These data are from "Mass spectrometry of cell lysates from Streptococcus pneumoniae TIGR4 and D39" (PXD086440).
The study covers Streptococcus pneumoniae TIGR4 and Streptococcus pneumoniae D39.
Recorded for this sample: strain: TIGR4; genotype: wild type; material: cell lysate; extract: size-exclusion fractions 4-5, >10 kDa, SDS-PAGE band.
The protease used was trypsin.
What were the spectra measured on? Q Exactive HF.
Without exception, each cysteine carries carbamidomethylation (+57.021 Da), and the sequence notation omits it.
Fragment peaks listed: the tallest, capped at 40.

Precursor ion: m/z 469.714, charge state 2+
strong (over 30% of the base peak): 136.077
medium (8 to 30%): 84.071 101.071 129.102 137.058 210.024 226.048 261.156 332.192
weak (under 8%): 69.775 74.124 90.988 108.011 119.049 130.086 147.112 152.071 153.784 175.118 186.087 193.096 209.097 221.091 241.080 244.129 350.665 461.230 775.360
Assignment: YGQEEANK [confident]
Elemental formula: C39H59N11O16; Theoretical neutral mass: 937.4141 Da; Share of listed intensity explained: 69%; Bonds covered: 6 of 7; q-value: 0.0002; Precursor neutral mass: 937.413 Da; Order not shown by the fragments: Q3-E4
Marked peaks: 101.07 = immonium Q; 129.10 = y(1)-H2O; 130.09 = y(1)-NH3; 136.08 = immonium Y; 147.11 = y(1); 186.09 = internal-GQ; 193.10 = a(2); 221.09 = b(2); 244.13 = y(2)-NH3; 261.16 = y(2); 332.19 = y(3); 350.67 = y(6)-H2O++; 461.23 = y(4); 775.36 = y(7)